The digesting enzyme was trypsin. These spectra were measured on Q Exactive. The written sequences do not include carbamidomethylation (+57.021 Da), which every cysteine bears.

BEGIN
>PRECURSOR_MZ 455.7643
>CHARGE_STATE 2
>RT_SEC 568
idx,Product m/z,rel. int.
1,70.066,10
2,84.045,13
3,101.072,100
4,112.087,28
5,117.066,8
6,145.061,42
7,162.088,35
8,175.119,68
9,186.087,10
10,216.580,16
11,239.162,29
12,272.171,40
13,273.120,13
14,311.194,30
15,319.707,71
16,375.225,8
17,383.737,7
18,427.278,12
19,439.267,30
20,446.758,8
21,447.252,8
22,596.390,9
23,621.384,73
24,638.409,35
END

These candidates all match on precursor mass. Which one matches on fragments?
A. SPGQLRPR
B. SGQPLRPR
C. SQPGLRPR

B, that is, SGQPLRPR.

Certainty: probable
What each peak is: 70.07 (imm(P)), 84.05 (imm(Q-NH3)), 101.07 (imm(Q)), 112.09 (imm(R-NH3)), 117.07 (a2), 145.06 (b2), 175.12 (y1), 186.09 (internal-GQ), 272.17 (y2), 273.12 (b3), 311.19 (y5-NH3++), 319.71 (y5++), 375.23 (y6-NH3++), 383.74 (y6++), 446.76 (prec-H2O++), 447.25 (prec-NH3++), 621.38 (y5-NH3), 638.41 (y5)